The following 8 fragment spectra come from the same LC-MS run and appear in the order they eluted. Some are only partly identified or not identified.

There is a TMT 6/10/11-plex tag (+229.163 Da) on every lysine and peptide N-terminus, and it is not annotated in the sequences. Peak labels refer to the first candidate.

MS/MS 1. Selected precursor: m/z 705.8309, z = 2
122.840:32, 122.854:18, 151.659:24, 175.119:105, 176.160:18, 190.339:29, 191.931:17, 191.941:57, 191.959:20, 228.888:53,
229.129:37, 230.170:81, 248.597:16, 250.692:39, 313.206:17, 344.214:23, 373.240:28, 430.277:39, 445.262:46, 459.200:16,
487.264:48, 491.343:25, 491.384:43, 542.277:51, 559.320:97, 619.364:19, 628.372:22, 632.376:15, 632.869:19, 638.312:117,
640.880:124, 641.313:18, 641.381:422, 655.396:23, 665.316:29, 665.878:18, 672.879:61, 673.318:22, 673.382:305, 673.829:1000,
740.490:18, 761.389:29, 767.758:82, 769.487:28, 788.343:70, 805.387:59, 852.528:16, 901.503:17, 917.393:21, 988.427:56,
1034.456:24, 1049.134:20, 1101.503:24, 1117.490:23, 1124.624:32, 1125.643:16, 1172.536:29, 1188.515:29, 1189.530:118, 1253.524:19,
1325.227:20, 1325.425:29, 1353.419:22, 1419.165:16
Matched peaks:
673.83 parent-CH4SO++
175.12 y1
559.32 y5
230.17 intact tag
788.34 b5-CH4SO
805.39 y7
988.43 b7-CH4SO
542.28 b3-CH4SO
430.28 y4
229.13 y2-NH3
1034.46 y9
1101.50 b8-CH4SO
673.32 b4-CH4SO
917.39 b6-CH4SO
Peptide matches:
1) M(ox)NDMDEAIAR (0.90)
Precursor neutral mass: 1409.647 Da

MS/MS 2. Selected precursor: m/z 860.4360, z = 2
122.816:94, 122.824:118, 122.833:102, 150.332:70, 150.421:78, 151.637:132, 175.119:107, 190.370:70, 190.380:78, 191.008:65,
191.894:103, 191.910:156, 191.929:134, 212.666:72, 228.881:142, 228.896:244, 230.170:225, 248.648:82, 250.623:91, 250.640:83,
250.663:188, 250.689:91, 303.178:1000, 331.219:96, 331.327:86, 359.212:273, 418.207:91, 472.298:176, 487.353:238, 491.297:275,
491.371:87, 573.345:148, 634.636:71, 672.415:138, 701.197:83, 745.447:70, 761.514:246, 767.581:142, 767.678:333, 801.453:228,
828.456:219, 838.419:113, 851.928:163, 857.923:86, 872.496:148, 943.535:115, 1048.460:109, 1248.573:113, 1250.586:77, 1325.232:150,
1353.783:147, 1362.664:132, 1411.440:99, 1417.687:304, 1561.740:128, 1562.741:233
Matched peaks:
303.18 y2
1417.69 b11
359.21 b1
801.45 b5
230.17 intact tag
472.30 b2
851.93 parent-NH3++
573.35 b3
872.50 b6
672.42 b4
943.54 b7
1248.57 y11
1048.46 y9
175.12 y1
331.22 a1
418.21 y3
Peptide matches:
1) EITVEAATEEDQR (0.99)
Precursor neutral mass: 1718.857 Da

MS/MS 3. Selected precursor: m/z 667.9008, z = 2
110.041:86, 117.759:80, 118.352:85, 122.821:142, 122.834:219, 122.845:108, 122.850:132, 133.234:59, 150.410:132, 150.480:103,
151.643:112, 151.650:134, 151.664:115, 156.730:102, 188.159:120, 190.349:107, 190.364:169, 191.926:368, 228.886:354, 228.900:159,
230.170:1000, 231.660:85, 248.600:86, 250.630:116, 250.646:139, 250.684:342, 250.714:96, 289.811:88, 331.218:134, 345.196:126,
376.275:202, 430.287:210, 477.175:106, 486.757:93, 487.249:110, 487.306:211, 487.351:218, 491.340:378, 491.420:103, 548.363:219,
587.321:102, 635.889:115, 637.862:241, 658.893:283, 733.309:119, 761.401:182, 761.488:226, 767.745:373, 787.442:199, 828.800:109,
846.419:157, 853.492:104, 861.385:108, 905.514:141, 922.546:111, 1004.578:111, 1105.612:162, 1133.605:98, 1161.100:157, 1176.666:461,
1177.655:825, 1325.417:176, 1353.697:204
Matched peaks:
230.17 intact tag
658.89 parent-H2O++
548.36 y3
430.29 b2
376.28 y1
787.44 b5
905.51 y6
331.22 b1
1004.58 y7
Peptide matches:
1) TVLEDATK (0.90)
Precursor neutral mass: 1333.787 Da

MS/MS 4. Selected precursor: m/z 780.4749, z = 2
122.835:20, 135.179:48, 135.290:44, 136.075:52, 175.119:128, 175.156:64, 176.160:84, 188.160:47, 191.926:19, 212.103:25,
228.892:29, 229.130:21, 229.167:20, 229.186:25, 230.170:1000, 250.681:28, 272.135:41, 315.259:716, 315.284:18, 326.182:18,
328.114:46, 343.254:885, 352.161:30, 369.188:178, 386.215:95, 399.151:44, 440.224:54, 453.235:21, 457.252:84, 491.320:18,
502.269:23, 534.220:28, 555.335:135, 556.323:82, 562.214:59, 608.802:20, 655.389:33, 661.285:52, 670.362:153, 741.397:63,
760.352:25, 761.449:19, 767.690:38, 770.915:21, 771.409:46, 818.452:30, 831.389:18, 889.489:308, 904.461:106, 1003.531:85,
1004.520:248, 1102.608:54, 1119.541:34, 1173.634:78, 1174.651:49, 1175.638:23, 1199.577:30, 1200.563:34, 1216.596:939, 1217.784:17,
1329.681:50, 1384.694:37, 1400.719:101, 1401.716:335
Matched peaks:
230.17 intact tag
Peptide matches:
1) AATDVEVAVVK (0.60)
2) none of these (0.40)
Precursor neutral mass: 1558.935 Da
Looks chimeric with: IPDDAYVVAPNR (2+, m/z 779.93): y1 175.12, y3 386.22, y4 457.25, b3 555.34, y5 556.32, y6 655.39, b4 670.36, b5 741.40, y7 818.45, y8 889.49, b6 904.46, b7 1003.53, y9 1004.52, y10 1119.54, b9 1173.63, y11 1216.60

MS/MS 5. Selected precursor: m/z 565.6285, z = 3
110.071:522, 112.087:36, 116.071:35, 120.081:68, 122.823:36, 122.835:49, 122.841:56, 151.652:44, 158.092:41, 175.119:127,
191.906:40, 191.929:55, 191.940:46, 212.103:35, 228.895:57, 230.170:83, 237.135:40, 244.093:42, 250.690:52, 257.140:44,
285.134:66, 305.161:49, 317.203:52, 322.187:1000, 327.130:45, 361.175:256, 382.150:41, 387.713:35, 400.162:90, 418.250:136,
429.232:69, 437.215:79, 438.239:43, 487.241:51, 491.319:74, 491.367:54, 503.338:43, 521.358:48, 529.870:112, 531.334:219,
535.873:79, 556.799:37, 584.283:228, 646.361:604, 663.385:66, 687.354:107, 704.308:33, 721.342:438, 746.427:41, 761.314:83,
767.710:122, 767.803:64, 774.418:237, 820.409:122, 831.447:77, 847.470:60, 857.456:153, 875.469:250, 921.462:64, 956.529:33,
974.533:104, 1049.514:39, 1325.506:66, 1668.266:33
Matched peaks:
322.19 y2
646.36 b4
110.07 imm. H
721.34 y5
361.18 y5++
875.47 b6
774.42 b5
584.28 y4
531.33 b3
857.46 b6-H2O
418.25 b2
175.12 y1
820.41 y6
687.35 b10++
974.53 b7
400.16 internal-HFD
230.17 intact tag
437.22 y3
120.08 imm. F
285.13 internal-HF
921.46 y7
847.47 a6
317.20 b1
305.16 y2-NH3
257.14 internal-HF-CO
503.34 a3
244.09 internal-DQ
158.09 y1-NH3
746.43 a5
237.14 internal-VH
1049.51 y8
112.09 imm. R-NH3
704.31 y5-NH3
956.53 b7-H2O
Peptide matches:
1) STLDQTVHFDFR (0.99)
Precursor neutral mass: 1693.864 Da

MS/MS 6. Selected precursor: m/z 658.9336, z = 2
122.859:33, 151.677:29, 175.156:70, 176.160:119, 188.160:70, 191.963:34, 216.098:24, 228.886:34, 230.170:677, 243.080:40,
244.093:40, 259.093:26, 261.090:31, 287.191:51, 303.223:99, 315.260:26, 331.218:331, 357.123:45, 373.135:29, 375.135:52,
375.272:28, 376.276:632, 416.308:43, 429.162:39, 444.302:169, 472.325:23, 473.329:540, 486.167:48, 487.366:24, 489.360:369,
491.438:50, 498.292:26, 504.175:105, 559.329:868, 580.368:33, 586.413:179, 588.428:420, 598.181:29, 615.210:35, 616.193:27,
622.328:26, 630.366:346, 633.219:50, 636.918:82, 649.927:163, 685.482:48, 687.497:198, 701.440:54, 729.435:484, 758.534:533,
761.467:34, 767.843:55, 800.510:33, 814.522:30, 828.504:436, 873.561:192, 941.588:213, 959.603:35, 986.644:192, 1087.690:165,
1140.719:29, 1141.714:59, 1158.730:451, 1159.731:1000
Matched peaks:
559.33 b3
230.17 intact tag
376.28 y1
758.53 y5
729.44 b5
828.50 b6
588.43 y3
489.36 y2
630.37 b4
331.22 b1
941.59 b7
687.50 y4
986.64 y7
873.56 y6
444.30 b2
649.93 parent-H2O++
303.22 a1
701.44 a5
416.31 a2
800.51 a6
Peptide matches:
1) TLDAVVIK (0.99)
Precursor neutral mass: 1315.853 Da

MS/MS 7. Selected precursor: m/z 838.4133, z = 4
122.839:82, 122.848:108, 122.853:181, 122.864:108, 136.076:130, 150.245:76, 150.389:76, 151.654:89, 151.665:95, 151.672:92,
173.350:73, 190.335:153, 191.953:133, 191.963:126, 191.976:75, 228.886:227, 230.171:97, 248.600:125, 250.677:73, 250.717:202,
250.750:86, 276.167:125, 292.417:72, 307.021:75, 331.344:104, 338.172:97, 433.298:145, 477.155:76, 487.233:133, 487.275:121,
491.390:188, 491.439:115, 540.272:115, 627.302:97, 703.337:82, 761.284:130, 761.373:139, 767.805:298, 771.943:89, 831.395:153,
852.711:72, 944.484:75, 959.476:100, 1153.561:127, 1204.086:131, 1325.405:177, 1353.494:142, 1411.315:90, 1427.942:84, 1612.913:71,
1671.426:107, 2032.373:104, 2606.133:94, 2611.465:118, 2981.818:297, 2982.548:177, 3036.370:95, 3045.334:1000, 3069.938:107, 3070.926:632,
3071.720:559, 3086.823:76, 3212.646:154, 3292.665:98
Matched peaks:
831.40 b4
1204.09 y19++
136.08 imm. Y
1153.56 y18++
276.17 y2
540.27 b2
959.48 y14++
230.17 intact tag
703.34 b3
944.48 b5
Peptide matches:
1) M(ox)YYQLTGTTEEDLHKQFEADAETR (0.90)
Precursor neutral mass: 3349.624 Da

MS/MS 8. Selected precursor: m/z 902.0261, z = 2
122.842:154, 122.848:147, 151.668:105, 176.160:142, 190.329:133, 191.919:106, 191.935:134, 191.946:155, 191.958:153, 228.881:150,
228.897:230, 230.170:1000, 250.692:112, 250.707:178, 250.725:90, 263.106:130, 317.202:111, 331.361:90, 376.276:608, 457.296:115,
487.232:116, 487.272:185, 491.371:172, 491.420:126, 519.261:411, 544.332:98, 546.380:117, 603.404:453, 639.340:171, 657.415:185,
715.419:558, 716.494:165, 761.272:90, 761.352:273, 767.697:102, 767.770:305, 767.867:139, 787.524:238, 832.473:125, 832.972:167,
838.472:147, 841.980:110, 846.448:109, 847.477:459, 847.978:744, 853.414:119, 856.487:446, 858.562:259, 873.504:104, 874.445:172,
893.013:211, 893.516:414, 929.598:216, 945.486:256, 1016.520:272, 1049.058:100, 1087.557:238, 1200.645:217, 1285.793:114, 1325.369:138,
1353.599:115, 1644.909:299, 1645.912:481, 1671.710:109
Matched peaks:
230.17 intact tag
376.28 y1
603.40 y4
893.52 parent-NH3++
519.26 b3
1016.52 b8
858.56 y7
945.49 b7
787.52 y6
1087.56 b9
1200.65 b10
929.60 y8
893.01 parent-H2O++
874.45 b6
716.49 y5
546.38 y3
317.20 b1
846.45 a6
Peptide matches:
1) SSDQNLAAALGGLK (0.99)
Precursor neutral mass: 1802.038 Da

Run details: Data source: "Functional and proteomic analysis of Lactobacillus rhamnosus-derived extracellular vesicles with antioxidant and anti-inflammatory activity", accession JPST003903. Origin (species): Lacticaseibacillus rhamnosus. Conditions of this sample: strain: BS-Pro-8 (KCTC 15876BP); material: bacterial vesicles (extracellular vesicles and cell-derived vesicles, pooled); method: TMT 6-plex, nano-LC C18, Orbitrap Exploris 480; tmt channels: extracellular vesicles and cell-derived vesicles. Proteolysis: trypsin. The data were collected using HCD fragmentation.